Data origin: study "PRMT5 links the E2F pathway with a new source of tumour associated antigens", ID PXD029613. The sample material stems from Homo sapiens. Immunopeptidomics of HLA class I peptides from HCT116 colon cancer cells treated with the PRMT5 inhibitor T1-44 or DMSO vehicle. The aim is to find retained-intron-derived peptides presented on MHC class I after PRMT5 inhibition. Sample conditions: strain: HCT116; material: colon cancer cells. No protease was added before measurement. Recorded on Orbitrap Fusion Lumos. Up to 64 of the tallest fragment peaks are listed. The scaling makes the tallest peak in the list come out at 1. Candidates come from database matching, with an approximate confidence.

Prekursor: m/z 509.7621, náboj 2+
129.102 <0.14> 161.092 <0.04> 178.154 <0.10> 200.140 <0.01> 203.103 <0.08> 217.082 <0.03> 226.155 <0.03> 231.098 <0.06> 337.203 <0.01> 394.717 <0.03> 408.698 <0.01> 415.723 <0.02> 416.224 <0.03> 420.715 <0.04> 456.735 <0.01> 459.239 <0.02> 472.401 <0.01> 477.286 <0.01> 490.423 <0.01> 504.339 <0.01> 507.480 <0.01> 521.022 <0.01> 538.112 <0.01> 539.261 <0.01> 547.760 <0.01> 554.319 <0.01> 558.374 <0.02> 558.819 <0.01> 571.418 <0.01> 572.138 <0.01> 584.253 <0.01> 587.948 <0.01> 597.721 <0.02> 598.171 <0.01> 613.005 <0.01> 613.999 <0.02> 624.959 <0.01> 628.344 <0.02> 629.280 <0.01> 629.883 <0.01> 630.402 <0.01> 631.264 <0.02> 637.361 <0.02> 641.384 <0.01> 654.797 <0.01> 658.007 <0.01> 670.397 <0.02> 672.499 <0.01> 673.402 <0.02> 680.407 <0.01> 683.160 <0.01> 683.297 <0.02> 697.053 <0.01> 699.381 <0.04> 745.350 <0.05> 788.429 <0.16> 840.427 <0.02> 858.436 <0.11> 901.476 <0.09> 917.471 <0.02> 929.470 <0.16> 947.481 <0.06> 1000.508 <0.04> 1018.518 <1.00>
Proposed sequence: TEDDRKLAA
Certainty: 99%
Modified residues: none; Explained intensity: 66%; Source protein: Probable splicing factor YJU2B (YJU2B, P13994); Residues: 221-229
Ion assignments: 161.092 y2, 203.103 a2, 231.098 b2, 337.203 y6 2+, 394.717 y7 2+, 420.715 b7-H2O 2+, 459.239 y8 2+, 558.374 y5, 673.402 y6, 745.350 b6, 788.429 y7, 840.427 b7-H2O, 858.436 b7, 901.476 a8, 917.471 y8, 929.470 b8, 1018.518 parent